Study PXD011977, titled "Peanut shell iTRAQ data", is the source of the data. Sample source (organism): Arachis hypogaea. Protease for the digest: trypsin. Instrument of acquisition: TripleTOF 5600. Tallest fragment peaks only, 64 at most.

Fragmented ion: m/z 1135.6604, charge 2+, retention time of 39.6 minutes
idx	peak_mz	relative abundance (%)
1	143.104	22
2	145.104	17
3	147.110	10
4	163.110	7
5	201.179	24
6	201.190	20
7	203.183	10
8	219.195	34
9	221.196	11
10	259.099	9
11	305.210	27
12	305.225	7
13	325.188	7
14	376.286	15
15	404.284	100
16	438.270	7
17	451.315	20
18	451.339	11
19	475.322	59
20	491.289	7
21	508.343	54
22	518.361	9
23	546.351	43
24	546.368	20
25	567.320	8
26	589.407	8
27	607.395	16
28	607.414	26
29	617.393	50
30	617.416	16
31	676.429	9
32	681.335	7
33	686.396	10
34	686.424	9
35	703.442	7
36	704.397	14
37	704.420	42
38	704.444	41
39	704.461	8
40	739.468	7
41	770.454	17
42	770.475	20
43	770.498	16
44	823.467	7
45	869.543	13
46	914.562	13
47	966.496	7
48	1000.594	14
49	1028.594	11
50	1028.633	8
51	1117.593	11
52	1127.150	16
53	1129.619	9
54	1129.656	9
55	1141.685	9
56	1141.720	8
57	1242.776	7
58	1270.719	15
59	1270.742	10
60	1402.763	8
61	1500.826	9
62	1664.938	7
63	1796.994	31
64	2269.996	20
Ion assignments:
- internal PIN, 325.188
- a1, 376.286
- b1, 404.284
- internal PINL, 438.270
- y1, 451.315
- b2, 475.322
- y2, 508.343
- a3, 518.361
- b3, 546.351
- y3, 607.414
- b4, 617.393
- a5, 676.429
- b5-H2O, 686.424
- b5, 704.420
- y4, 770.475
- y5, 869.543
- b7, 914.562
- y6, 1000.594
- b8, 1028.594
- precursor-NH3++, 1127.150
- y7, 1129.619
- b9, 1141.685
- b10, 1270.742
- b12, 1500.826
Proposed peptide: [+304.2054]-VAAASPINLEMVYVGK[+304.2054]
Assignment confidence: near certain
Mods: an iTRAQ 8-plex tag on the N-terminus and an iTRAQ 8-plex tag on K16; Molecular formula: C89[13C]14H172N24[15N]2O28S; Monoisotopic mass: 2269.2965 Da; Mass error: +4.3 ppm; Intensity explained: 51%; Bonds covered: 14 of 15; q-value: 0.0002